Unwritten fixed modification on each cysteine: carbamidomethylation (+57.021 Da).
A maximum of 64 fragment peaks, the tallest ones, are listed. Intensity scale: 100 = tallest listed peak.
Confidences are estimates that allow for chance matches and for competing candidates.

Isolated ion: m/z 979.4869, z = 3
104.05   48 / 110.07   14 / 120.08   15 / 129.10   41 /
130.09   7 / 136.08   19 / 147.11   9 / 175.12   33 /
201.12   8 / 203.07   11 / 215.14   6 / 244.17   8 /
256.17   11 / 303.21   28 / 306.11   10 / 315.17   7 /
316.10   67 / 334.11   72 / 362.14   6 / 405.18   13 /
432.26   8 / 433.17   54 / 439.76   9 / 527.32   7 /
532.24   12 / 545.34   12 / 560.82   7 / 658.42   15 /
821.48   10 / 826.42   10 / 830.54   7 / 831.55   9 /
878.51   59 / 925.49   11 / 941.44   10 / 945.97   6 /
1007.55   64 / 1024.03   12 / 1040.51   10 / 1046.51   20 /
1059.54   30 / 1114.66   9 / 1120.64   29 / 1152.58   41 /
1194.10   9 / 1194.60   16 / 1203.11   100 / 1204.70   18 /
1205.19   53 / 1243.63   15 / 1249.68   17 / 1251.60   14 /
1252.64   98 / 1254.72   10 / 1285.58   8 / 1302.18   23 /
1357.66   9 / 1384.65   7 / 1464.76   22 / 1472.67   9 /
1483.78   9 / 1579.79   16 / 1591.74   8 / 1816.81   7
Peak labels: y1 175.12, y2 303.21, y3 432.26, y4 545.34, y5 658.42, y6 821.48, y7 878.51, y7++ 439.76, y8 1007.55, y9 1120.64, y9++ 560.82, y10 1249.68, y13 1464.76, y14 1579.79, y17++ 945.97, y18++ 1024.03, y19++ 1059.54, y20++ 1152.58, y21++ 1203.11, y22++ 1252.64, y23++ 1302.18, b2 203.07, b3 334.11, b4 433.17, b5 532.24, b9 1046.51, b12 1357.66, b13 1472.67, b17 1816.81, y21-H2O++ 1194.10, y21-NH3++ 1194.60, y22-H2O++ 1243.63, b3-H2O 316.10, a3 306.11, a4 405.18, VT internal 201.12, Imm-M 104.05, Imm-Y 136.08
Sequence: DSMVVTWARPVDDGGTEIEGYILEKR (prob. 99%)
Modifications: none; Chemical formula: C128H202N34O43S; Calculated mass: 2935.4386 Da; Error: +0.1 ppm; Intensity explained: 76%; Cleavages seen: 20 of 25; Organism: Homo sapiens; Stretches of unproven order: D1-S2, P10-D12, G14-T16

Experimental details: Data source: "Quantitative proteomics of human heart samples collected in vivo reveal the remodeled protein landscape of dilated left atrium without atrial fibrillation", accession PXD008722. Taxon: Homo sapiens. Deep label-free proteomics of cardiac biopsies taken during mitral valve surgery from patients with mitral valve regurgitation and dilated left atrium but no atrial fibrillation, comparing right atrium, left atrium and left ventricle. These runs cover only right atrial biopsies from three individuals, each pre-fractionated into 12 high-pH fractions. Conditions of this sample: material: right atrium biopsy; clinical group: mitral valve regurgitation; fraction: 4. The enzyme used for digestion was trypsin. Spectra from Q Exactive, fragmentation method HCD.